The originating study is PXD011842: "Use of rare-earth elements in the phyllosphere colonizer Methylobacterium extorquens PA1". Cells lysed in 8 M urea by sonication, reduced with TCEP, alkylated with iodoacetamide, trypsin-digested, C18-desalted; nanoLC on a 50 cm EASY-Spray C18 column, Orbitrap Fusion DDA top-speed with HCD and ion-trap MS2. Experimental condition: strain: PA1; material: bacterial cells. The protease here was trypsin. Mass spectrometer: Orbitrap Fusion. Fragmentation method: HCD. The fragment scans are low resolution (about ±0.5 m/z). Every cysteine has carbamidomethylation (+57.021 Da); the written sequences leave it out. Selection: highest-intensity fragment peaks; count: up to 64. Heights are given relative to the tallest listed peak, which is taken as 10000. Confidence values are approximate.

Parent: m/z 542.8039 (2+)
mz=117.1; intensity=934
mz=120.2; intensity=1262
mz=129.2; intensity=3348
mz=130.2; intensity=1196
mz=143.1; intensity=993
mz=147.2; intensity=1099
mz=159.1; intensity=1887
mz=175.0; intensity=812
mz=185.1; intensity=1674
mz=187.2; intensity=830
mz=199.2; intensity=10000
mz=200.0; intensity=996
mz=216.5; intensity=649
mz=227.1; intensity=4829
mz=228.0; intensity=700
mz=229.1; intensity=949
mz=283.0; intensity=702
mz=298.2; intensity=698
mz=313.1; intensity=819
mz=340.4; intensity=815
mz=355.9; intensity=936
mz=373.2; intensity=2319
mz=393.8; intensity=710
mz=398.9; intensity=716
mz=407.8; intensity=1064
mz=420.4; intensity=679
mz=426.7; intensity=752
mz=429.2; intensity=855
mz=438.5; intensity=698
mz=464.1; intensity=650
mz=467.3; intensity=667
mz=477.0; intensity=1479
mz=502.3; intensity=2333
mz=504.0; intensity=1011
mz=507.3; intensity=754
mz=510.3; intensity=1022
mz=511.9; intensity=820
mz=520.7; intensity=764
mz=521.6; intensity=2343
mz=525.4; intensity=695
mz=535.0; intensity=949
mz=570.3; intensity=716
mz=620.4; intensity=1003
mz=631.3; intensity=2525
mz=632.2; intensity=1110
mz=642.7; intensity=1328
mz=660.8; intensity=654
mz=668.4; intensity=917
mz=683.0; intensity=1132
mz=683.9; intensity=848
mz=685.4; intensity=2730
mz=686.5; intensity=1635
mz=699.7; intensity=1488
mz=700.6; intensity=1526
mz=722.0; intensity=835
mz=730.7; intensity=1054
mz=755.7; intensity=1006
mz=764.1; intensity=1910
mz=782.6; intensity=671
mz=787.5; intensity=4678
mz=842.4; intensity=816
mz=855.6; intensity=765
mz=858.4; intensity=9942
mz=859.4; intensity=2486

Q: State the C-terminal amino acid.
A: Arginine (R)

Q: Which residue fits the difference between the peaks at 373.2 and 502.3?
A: The difference is 129.1, which corresponds to glutamate (E), residue mass 129.0.

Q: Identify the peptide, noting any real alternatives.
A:
1. LIAGVEEPTR (0.99)

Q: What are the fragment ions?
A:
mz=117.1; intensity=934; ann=none
mz=120.2; intensity=1262; ann=none
mz=129.2; intensity=3348; ann=none
mz=130.2; intensity=1196; ann=none
mz=143.1; intensity=993; ann=none
mz=147.2; intensity=1099; ann=none
mz=159.1; intensity=1887; ann=none
mz=175.0; intensity=812; ann=y1
mz=185.1; intensity=1674; ann=none
mz=187.2; intensity=830; ann=none
mz=199.2; intensity=10000; ann=a2
mz=200.0; intensity=996; ann=none
mz=216.5; intensity=649; ann=none
mz=227.1; intensity=4829; ann=b2
mz=228.0; intensity=700; ann=none
mz=229.1; intensity=949; ann=none
mz=283.0; intensity=702; ann=none
mz=298.2; intensity=698; ann=b3
mz=313.1; intensity=819; ann=none
mz=340.4; intensity=815; ann=none
mz=355.9; intensity=936; ann=none
mz=373.2; intensity=2319; ann=y3
mz=393.8; intensity=710; ann=none
mz=398.9; intensity=716; ann=none
mz=407.8; intensity=1064; ann=none
mz=420.4; intensity=679; ann=none
mz=426.7; intensity=752; ann=none
mz=429.2; intensity=855; ann=none
mz=438.5; intensity=698; ann=none
mz=464.1; intensity=650; ann=none
mz=467.3; intensity=667; ann=none
mz=477.0; intensity=1479; ann=none
mz=502.3; intensity=2333; ann=y4
mz=504.0; intensity=1011; ann=none
mz=507.3; intensity=754; ann=none
mz=510.3; intensity=1022; ann=none
mz=511.9; intensity=820; ann=none
mz=520.7; intensity=764; ann=none
mz=521.6; intensity=2343; ann=none
mz=525.4; intensity=695; ann=none
mz=535.0; intensity=949; ann=none
mz=570.3; intensity=716; ann=none
mz=620.4; intensity=1003; ann=none
mz=631.3; intensity=2525; ann=y5
mz=632.2; intensity=1110; ann=y5 13C
mz=642.7; intensity=1328; ann=none
mz=660.8; intensity=654; ann=none
mz=668.4; intensity=917; ann=none
mz=683.0; intensity=1132; ann=none
mz=683.9; intensity=848; ann=none
mz=685.4; intensity=2730; ann=none
mz=686.5; intensity=1635; ann=none
mz=699.7; intensity=1488; ann=none
mz=700.6; intensity=1526; ann=none
mz=722.0; intensity=835; ann=none
mz=730.7; intensity=1054; ann=none
mz=755.7; intensity=1006; ann=none
mz=764.1; intensity=1910; ann=none
mz=782.6; intensity=671; ann=none
mz=787.5; intensity=4678; ann=y7
mz=842.4; intensity=816; ann=none
mz=855.6; intensity=765; ann=none
mz=858.4; intensity=9942; ann=y8
mz=859.4; intensity=2486; ann=y8 13C

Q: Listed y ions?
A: y1, y3, y4, y5, y7 and y8.

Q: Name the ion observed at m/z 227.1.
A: For m/z 227.1, the assignment is b2: the first 2 residues (LI), charge 1+.

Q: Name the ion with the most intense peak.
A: At m/z 199.2: a2, corresponding to the first 2 residues (LI), charge 1+, minus CO.

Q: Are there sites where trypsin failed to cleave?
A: Zero.